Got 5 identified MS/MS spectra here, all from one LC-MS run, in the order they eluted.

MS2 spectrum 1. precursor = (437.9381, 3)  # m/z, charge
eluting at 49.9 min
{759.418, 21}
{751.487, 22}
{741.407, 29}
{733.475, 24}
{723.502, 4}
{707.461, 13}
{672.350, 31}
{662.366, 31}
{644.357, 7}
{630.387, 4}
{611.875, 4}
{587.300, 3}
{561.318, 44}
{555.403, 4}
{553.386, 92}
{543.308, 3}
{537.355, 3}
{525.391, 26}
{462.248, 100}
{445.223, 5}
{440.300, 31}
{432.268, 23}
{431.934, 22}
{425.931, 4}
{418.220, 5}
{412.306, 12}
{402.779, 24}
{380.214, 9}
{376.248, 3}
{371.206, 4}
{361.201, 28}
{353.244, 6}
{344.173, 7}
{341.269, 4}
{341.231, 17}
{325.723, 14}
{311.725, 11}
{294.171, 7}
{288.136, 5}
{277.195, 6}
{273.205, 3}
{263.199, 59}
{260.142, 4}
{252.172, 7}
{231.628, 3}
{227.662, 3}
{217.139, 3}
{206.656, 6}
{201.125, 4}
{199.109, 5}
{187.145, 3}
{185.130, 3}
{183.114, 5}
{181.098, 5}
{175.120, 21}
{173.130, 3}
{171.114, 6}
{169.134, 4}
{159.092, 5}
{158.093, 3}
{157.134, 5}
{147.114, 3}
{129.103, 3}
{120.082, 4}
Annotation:
175.120: y1 +R
361.201: y2 +W
462.248: y3 +T
231.628: y3 2+
561.318: y4 +V
662.366: y5 +T
759.418: y6 +P
380.214: y6 2+
185.130: b2 +AL
341.231: b3 +R
440.300: b4 +V
553.386: b5 +L
277.195: b5 2+
325.723: b6 2+ +P
751.487: b7 +T
376.248: b7 2+
158.093: y1-NH3
344.173: y2-NH3
445.223: y3-NH3
543.308: y4-H2O
644.357: y5-H2O
741.407: y6-H2O
371.206: y6-H2O 2+
611.875: y10-H2O 2+
733.475: b7-H2O
157.134: a2
412.306: a4
525.391: a5
431.934: precursor-H2O 3+
171.114: internal PT-CO
173.130: internal TV-CO
181.098: internal PT-H2O
183.114: internal TV-H2O
199.109: internal PT
201.125: internal TV
260.142: internal TW-CO
288.136: internal TW
159.092: imm W
432.268: precursor-H2O 3+ M+1
Peptide matches:
1. ALRVLPTVTWR, probability 99%

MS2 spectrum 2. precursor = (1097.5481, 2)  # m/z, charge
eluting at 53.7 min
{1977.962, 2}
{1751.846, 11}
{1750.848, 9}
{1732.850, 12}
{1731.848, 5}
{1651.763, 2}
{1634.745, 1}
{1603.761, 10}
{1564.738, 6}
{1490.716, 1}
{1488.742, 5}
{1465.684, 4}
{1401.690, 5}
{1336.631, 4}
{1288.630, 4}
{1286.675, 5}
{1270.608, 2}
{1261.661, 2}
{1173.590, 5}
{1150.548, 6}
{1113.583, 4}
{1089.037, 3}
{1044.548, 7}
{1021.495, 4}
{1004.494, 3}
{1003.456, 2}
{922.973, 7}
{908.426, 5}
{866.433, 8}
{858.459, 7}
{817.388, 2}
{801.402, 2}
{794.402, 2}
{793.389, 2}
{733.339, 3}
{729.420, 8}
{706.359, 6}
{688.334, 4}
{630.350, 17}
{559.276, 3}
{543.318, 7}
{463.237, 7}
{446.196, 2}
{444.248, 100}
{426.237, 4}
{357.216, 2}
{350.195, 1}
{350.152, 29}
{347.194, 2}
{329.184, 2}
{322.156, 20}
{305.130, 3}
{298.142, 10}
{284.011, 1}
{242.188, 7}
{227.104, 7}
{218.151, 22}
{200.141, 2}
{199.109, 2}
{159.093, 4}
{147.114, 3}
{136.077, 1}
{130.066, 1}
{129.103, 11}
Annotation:
147.114: y1 +K
218.151: y2 +A
347.194: y3 +E
444.248: y4 +P
543.318: y5 +V
630.350: y6 +S
729.420: y7 +V
858.459: y8 +E
1044.548: y9 +W
1173.590: y10 +E
1286.675: y11 +L
1401.690: y12 +D
1488.742: y13 +S
1603.761: y14 +D
1731.848: y15 +K
866.433: y15 2+
922.973: y16 2+ +I
1004.494: y17 2+ +Y
350.152: b2 +WY
463.237: b3 +I
706.359: b5 +KD
793.389: b6 +S
908.426: b7 +D
1021.495: b8 +L
1150.548: b9 +E
1336.631: b10 +W
1465.684: b11 +E
733.339: b11 2+
1564.738: b12 +V
1651.763: b13 +S
1750.848: b14 +V
129.103: y1-H2O
200.141: y2-H2O
329.184: y3-H2O
426.237: y4-H2O
1634.745: b13-NH3
817.388: b13-H2O 2+
1732.850: b14-H2O
322.156: a2
1089.037: precursor-NH3 2+
199.109: internal PE-CO
227.104: internal PE
242.188: internal IK
298.142: internal PEA
357.216: internal IKD
136.077: imm Y
159.093: imm W
1751.846: b14 M+1
Peptide matches:
1. WYIKDSDLEWEVSVPEAK, probability 99%

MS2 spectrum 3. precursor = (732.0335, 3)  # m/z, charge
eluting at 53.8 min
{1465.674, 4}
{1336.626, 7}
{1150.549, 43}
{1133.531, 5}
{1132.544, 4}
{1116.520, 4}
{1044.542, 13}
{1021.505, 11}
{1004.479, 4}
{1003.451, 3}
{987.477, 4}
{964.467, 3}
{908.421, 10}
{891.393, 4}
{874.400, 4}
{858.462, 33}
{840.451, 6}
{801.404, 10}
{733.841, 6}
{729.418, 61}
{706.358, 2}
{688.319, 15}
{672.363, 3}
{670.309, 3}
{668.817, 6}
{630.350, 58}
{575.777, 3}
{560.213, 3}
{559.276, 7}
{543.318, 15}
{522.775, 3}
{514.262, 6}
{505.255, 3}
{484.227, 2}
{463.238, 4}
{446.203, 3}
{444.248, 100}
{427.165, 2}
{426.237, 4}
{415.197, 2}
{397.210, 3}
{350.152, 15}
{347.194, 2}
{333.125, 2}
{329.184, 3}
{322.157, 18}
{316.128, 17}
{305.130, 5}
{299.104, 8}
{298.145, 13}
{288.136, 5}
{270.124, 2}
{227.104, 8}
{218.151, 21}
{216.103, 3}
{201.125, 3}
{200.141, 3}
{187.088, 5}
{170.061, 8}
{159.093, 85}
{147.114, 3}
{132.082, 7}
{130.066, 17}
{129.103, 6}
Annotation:
147.114: y1 +K
218.151: y2 +A
347.194: y3 +E
444.248: y4 +P
543.318: y5 +V
630.350: y6 +S
729.418: y7 +V
858.462: y8 +E
1044.542: y9 +W
522.775: y9 2+
350.152: b2 +WY
463.238: b3 +I
706.358: b5 +KD
908.421: b7 +SD
1021.505: b8 +L
1150.549: b9 +E
575.777: b9 2+
1336.626: b10 +W
668.817: b10 2+
1465.674: b11 +E
129.103: y1-H2O
200.141: y2-H2O
201.125: y2-NH3
329.184: y3-H2O
426.237: y4-H2O
840.451: y8-H2O
514.262: y9-NH3 2+
891.393: b7-NH3
446.203: b7-NH3 2+
1004.479: b8-NH3
1132.544: b9-H2O
1133.531: b9-NH3
322.157: a2
227.104: internal PE
288.136: internal EW-CO
316.128: internal EW
397.210: internal VPEA
415.197: internal WEV
159.093: imm W
Peptide matches:
1. WYIKDSDLEWEVSVPEAK, probability 99%

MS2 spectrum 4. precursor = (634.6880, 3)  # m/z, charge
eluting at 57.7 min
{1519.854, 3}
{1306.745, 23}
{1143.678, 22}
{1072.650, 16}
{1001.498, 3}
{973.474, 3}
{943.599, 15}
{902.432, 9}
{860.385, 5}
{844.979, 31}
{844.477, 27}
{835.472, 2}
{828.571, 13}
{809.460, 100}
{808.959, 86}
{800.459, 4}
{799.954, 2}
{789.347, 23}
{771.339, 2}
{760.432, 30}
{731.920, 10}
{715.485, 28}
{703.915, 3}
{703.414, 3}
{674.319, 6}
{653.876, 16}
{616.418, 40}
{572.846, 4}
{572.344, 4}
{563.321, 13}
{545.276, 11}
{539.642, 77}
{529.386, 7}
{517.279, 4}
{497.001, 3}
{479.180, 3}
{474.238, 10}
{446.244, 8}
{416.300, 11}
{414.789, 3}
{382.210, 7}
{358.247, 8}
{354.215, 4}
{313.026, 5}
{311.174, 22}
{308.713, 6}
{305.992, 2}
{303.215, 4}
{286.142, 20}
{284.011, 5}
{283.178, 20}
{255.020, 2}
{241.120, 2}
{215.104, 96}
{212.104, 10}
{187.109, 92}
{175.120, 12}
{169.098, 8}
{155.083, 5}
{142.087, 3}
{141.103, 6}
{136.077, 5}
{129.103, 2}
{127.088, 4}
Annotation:
175.120: y1 +R
303.215: y2 +K
416.300: y3 +I
529.386: y4 +I
616.418: y5 +S
308.713: y5 2+
715.485: y6 +V
358.247: y6 2+
828.571: y7 +I
414.789: y7 2+
943.599: y8 +D
1072.650: y9 +E
1143.678: y10 +A
572.344: y10 2+
1306.745: y11 +Y
653.876: y11 2+
703.414: y12 2+ +V
731.920: y13 2+ +G
1519.854: y14 +G
760.432: y14 2+
808.959: y15 2+ +P
539.642: y15 3+
844.477: y16 2+ +A
563.321: y16 3+
215.104: b2 +DV
286.142: b3 +A
799.954: y15-H2O 2+
835.472: y16-H2O 2+
187.109: a2
127.088: internal PG-CO
141.103: internal AP-CO
155.083: internal PG
169.098: internal AP
212.104: internal PGG
311.174: internal PGGV
474.238: internal PGGVY
479.180: internal YAED
545.276: internal PGGVYA
136.077: imm Y
572.846: y10 2+ M+1
703.915: y12 2+ M+1
809.460: y15 2+ M+1
844.979: y16 2+ M+1
Peptide matches:
1. DVAPGGVYAEDIVSIIKR, probability 99%

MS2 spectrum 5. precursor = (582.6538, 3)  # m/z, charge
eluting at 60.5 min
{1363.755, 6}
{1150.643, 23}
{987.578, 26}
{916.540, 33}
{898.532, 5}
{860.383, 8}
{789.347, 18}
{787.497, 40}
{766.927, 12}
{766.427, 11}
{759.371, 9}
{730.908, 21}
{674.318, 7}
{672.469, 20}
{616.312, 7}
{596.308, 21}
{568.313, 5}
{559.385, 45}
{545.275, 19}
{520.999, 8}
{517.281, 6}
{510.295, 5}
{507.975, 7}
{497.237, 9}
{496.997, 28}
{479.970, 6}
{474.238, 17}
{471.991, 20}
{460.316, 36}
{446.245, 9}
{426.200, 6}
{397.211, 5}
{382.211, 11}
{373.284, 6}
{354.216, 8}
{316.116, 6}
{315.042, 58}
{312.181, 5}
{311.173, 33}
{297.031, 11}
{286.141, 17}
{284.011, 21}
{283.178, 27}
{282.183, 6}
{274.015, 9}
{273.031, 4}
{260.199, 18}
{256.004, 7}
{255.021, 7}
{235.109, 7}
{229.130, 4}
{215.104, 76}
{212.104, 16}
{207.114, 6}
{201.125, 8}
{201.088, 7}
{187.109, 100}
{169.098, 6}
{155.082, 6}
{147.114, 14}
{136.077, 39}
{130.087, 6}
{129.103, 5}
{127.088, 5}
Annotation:
147.114: y1 +K
260.199: y2 +I
373.284: y3 +I
460.316: y4 +S
559.385: y5 +V
672.469: y6 +I
787.497: y7 +D
916.540: y8 +E
987.578: y9 +A
1150.643: y10 +Y
1363.755: y13 +GGV
730.908: y14 2+ +P
766.427: y15 2+ +A
215.104: b2 +DV
286.141: b3 +A
497.237: b6 +PGG
596.308: b7 +V
759.371: b8 +Y
129.103: y1-H2O
130.087: y1-NH3
898.532: y8-H2O
187.109: a2
568.313: a7
127.088: internal PG-CO
155.082: internal PG
169.098: internal AP
201.088: internal AE
201.125: internal SI
207.114: internal YA-CO
212.104: internal PGG
235.109: internal YA
311.173: internal PGGV
316.116: internal AED
474.238: internal PGGVY
545.275: internal PGGVYA
136.077: imm Y
766.927: y15 2+ M+1
Peptide matches:
1. DVAPGGVYAEDIVSIIK, probability 99%

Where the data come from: Sample organism: Homo sapiens. Enzyme: trypsin. Acquired with HCD fragmentation.